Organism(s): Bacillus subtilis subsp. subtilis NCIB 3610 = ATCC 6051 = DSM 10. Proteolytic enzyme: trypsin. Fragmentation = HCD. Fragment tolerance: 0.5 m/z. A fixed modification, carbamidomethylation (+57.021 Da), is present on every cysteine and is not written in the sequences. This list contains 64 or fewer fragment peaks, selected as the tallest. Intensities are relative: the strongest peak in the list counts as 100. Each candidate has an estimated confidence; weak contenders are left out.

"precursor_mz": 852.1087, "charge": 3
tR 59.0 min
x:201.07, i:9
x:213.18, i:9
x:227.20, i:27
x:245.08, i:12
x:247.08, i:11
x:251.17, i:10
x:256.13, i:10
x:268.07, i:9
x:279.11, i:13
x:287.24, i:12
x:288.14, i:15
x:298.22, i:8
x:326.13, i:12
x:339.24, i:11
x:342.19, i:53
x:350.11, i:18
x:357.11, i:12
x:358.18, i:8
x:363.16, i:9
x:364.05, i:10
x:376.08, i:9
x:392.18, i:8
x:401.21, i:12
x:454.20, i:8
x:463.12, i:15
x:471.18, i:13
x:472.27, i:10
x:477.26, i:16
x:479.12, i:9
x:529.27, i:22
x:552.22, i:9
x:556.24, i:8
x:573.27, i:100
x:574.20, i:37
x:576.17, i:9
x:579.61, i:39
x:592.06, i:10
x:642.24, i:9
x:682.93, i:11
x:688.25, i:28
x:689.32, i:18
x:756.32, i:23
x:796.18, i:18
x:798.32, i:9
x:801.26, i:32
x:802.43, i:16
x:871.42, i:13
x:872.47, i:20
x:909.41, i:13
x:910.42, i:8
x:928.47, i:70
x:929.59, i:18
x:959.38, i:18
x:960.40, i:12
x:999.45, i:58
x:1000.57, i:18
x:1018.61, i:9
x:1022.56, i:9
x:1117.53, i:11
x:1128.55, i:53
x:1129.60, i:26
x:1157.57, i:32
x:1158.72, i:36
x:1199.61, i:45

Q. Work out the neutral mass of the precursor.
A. Neutral mass: 2553.304 Da; formula: (m/z − 1.00728) × 3.

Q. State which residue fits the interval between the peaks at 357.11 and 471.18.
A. The distance between the peaks is 114.07, which fits the residue mass of asparagine (N), 114.04.

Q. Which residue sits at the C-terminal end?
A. R, arginine.

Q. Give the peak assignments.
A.
* 363.16 = y3
* 573.27 = y5
* 287.24 = y5^2
* 688.25 = y6
* 801.26 = y7
* 401.21 = y7^2
* 872.47 = y8
* 959.38 = y9
* 1157.57 = y11
* 579.61 = y11^2
* 256.13 = b3
* 357.11 = b4
* 471.18 = b5
* 342.19 = b7^2
* 796.18 = b8
* 909.41 = b9
* 1022.56 = b10
* 798.32 = b15^2
* 556.24 = y5-17
* 454.20 = b5-17
* 574.20 = y5 iso1
* 802.43 = y7 iso1
* 910.42 = b9 iso1
* 960.40 = y9 iso1

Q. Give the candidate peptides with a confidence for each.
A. ALATNPDILLMDEPTSALDPISTR (high)

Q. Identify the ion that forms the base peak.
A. Peak at m/z 573.27, assigned y5: the last 5 residues (PISTR), charge 1+.

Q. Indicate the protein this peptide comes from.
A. Phosphate import ATP-binding protein PstB 1 (pstB1, P46342), residues 170 to 193.